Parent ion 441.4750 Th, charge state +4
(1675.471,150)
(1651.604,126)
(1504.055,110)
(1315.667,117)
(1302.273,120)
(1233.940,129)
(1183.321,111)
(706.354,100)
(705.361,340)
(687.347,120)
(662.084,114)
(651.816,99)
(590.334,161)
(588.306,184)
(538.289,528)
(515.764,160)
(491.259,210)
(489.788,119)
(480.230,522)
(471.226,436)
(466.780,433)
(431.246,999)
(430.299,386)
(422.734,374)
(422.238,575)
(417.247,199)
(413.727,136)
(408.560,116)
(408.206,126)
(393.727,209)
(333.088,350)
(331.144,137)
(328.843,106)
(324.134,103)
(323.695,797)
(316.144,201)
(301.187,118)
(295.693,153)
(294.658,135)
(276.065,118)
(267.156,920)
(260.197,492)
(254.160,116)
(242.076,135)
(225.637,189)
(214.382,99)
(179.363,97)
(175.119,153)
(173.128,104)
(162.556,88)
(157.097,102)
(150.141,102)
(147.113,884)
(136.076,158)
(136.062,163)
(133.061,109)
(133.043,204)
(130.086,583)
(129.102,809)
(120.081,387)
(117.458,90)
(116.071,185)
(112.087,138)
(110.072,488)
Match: RRHT(ph)IASGVDC(cam)GLLK (prob. 0.99)
Formula: C70H124N25O24PS; Precursor error: -0.0 ppm; Explained intensity: 61%; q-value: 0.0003; Protein: Suppressor APC domain-containing protein 2 (SAPCD2, Q86UD0); Measured neutral mass: 1761.871 Da
Peak identities: 147.113 y_1 | 260.197 y_2 | 430.299 y_4 | 590.334 y_5 | 705.361 y_6 | 225.637 b_3++ | 316.144 b_4++ | 408.206 b_6++ | 480.230 b_8++ | 129.102 y_1-H2O | 130.086 y_1-NH3 | 687.347 y_6-H2O | 267.156 b_4-H3PO4++ | 323.695 b_5-H3PO4++ | 431.246 b_8-H3PO4++ | 471.226 b_8-H2O++ | 538.289 b_10-H3PO4++ | 157.097 internal GV | 276.065 internal DC(cam) | 331.144 internal C(cam)GL | 333.088 internal DC(cam)G | 110.072 imm. H | 112.087 imm. R-NH3 | 133.043 imm. C(cam)

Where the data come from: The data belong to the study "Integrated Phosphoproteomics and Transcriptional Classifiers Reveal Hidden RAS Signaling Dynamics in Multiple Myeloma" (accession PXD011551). The sample originates from Homo sapiens. Conditions of this sample: health: multiple myeloma; strain: AMO-1; extract: phosphopeptide enrichment (Fe3+-IMAC). Protease: trypsin. Mass spectrometer: Q Exactive Plus. Fragmentation method: HCD.